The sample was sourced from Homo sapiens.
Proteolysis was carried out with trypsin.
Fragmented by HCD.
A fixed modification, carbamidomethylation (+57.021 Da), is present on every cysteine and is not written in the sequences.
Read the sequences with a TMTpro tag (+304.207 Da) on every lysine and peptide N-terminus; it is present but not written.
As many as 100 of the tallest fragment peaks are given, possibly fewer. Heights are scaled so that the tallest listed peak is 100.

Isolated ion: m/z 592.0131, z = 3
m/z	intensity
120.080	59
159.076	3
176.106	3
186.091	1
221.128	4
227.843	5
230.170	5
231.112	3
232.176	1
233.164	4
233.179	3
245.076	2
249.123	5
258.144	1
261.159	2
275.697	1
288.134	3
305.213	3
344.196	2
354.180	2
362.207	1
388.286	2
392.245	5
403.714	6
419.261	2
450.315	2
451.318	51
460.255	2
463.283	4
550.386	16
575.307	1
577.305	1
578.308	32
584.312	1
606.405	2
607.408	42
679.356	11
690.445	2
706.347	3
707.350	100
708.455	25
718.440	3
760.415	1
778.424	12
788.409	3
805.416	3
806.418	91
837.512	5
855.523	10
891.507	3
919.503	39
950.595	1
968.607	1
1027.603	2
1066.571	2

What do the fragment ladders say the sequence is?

The neutral mass is 1773.017 Da for the 3+ precursor at m/z 592.0131.

Here is the y series, read from the C-terminus and starting from water plus a proton (19.018):
y1 451.318: +432.300 = K(+304.21)
y2 550.386: +99.068 = V
y3 607.408: +57.022 = G
y4 708.455: +101.047 = T
y5 855.523: +147.068 = F
y6 968.607: +113.084 = L/I
Difference between MH+ and the last y ion: 805.42 = a gap of unknown composition

b ladder from the N-terminus, baseline proton = 1.007:
b1 392.245: +391.238 = S with the terminal +304.21
b2 463.283: +71.038 = A
b3 578.308: +115.025 = D
b4 707.350: +129.042 = E
b5 806.418: +99.068 = V
b6 919.503: +113.085 = L/I
b7 1066.571: +147.068 = F

The peptide SADEVLFTGVK is the match, with a theoretical mass of 1773.017 Da. The steps do not tell L from I, so the letters chosen there are not shown by the ladders.

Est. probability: 99%
Assigned peaks:
immonium F: 120.080
internal TG: 159.076
internal FT-CO: 221.128
internal FT-H2O: 231.112
internal LF-CO: 233.164
internal DE: 245.076
internal FT: 249.123
internal TGV: 258.144
internal LF: 261.159
y(2)++: 275.697
cleaved tag: 305.213
internal LFT-H2O: 344.196
internal LFT: 362.207
b(1): 392.245
y(5)-H2O++: 419.261
y(1): 451.318
b(2): 463.283
y(2): 550.386
b(3): 578.308
y(3): 607.408
a(4): 679.356
y(4)-H2O: 690.445
b(4): 707.350
y(4): 708.455
a(5): 778.424
b(5)-H2O: 788.409
b(5): 806.418
y(5)-H2O: 837.512
y(5): 855.523
a(6): 891.507
b(6): 919.503
y(6)-H2O: 950.595
y(6): 968.607
b(7): 1066.571